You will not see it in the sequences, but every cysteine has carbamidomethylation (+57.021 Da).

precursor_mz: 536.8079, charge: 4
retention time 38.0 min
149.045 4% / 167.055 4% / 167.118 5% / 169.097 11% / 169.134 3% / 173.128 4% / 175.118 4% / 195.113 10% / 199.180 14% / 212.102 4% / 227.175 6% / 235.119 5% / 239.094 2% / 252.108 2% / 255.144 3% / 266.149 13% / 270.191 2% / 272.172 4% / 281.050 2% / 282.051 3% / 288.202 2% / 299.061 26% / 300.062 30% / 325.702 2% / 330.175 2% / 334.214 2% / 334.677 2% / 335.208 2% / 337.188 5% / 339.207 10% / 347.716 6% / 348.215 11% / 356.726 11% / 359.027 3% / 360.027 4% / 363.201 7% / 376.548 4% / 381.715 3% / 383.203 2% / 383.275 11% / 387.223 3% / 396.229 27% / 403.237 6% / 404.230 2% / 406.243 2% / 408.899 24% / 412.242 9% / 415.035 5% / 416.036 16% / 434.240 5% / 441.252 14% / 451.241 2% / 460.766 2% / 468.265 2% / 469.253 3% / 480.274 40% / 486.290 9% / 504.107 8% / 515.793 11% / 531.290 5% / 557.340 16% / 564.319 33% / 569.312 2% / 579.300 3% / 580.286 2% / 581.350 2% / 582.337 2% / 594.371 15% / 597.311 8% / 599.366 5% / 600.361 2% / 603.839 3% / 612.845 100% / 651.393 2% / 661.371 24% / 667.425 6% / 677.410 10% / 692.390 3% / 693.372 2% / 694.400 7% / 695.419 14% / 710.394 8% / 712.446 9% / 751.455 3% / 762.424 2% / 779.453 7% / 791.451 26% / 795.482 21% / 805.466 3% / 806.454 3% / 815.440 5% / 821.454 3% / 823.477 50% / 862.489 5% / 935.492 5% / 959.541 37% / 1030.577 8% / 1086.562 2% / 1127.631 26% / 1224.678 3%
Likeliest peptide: ILRPNTQPPPAPAPHATLPR
Chance of being right: 0.99
Molecular formula: C97H158N30O25
Bond coverage: 15 of 19
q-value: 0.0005
From protein: Fatty acid synthase (FASN, P49327)
Residues: 403-422
Species: Homo sapiens
Measured neutral mass: 2143.202 Da
Cleavage: one end was not made by the enzyme
Residues the ladder does not order: P4-N5, A16-L18
Ion assignments:
int PP-28 167.118
int PA 169.097
y1 175.118
int PP 195.113
a2 199.180
int PN 212.102
b2 227.175
int PH 235.119
y2-17 255.144
int PPA 266.149
int LR 270.191
y2 272.172
int PAPA 337.188
b6-18^2+ 339.207
b6^2+ 348.215
int PPPA 363.201
y11^3+ 376.548
b3 383.275
y7-18^2+ 387.223
y7^2+ 396.229
b7-18^2+ 403.237
y12^3+ 408.899
b7^2+ 412.242
int PPAPA 434.240
y13^3+ 441.252
b8^2+ 460.766
int RPNT 469.253
y9^2+ 480.274
y10^2+ 515.793
int PPPAPA 531.290
y5 557.340
y11^2+ 564.319
b5 594.371
y12-18^2+ 603.839
y12^2+ 612.845
y13^2+ 661.371
a6 667.425
b6-18 677.410
y6 694.400
b6 695.419
y7 791.451
a7 795.482
b7-18 805.466
b7-17 806.454
b7 823.477
y8 862.489
y9 959.541
y10 1030.577
y11 1127.631
y12 1224.678

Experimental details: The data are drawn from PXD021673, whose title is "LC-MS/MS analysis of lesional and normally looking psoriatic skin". Species sampled: Homo sapiens. Sample details: material: healthy skin; clinical group: healthy volunteer. Enzyme: trypsin. Mass spectrometer: Q Exactive. Fragmentation method: HCD.